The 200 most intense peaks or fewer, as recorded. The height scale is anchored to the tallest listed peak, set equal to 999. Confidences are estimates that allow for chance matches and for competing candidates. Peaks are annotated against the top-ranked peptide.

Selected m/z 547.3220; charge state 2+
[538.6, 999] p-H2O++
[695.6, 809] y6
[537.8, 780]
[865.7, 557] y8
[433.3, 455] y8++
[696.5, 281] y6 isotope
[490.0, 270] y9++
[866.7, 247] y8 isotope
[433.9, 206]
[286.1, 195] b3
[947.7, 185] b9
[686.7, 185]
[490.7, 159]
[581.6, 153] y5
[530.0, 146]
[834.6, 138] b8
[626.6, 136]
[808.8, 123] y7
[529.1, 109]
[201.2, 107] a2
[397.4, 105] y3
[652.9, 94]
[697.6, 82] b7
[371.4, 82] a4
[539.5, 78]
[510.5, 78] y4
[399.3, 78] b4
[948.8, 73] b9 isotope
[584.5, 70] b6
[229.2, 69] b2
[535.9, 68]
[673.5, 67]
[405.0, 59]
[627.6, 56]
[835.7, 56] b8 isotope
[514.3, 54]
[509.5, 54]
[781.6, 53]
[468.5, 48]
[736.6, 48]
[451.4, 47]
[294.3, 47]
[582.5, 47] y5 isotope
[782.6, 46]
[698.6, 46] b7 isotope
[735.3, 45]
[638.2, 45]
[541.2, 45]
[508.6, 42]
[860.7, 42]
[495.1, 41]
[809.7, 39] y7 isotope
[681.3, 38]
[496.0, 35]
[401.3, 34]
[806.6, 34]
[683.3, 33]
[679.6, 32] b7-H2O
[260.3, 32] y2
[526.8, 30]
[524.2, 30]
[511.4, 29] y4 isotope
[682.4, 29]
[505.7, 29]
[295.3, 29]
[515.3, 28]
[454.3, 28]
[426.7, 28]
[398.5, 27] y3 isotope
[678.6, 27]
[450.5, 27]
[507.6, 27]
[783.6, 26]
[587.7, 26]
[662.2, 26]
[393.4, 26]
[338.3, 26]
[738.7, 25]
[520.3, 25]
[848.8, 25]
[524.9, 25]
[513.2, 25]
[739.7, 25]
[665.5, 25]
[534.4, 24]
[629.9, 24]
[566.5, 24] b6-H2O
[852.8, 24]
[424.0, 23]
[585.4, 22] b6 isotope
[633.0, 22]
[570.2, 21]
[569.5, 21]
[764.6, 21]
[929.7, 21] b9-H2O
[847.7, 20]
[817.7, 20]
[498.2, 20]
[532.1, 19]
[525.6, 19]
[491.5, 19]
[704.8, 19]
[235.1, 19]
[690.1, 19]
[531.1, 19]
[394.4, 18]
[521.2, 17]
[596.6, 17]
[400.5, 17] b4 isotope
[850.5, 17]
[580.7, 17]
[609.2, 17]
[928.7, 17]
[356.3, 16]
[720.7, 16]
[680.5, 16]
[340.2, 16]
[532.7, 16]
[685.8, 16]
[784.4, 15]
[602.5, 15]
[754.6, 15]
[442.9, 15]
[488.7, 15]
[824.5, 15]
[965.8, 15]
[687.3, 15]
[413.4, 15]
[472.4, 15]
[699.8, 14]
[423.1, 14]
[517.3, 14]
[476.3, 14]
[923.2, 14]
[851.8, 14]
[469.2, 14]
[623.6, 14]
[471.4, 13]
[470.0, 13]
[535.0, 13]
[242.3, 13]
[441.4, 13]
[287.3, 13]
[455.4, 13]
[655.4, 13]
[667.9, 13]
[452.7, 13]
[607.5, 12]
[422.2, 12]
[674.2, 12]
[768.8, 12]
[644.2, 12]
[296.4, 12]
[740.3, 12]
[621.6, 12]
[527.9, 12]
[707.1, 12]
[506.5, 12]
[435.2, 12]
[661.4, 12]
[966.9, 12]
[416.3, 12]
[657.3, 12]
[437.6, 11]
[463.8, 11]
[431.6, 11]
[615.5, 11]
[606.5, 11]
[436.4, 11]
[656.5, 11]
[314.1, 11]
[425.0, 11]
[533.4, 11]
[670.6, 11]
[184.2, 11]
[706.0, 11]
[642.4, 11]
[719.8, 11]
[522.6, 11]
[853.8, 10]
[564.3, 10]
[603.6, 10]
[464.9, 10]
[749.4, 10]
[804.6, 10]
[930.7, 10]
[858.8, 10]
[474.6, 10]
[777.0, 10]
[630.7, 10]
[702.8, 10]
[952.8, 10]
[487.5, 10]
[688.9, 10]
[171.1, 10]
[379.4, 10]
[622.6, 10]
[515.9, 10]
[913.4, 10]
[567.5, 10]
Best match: DLGINALHIK (99%)
Mods: none | Chemical formula: C49H84N14O14 | Calculated monoisotopic mass: 1092.6291 Da | Mass error: +0.3 ppm | Share of listed intensity explained: 52% | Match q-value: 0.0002 | Taxon: Selaginella moellendorffii

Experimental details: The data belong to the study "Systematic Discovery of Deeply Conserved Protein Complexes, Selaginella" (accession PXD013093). Organism(s): Selaginella moellendorffii. Experimental condition: run type: fraction series; material: green tissue; extract: native protein extract, size exclusion chromatography; fraction: SEC fraction 03. The peptides come from proteins digested with trypsin. Acquired on Orbitrap Fusion Lumos. The fragment scans are low resolution (about ±0.5 m/z).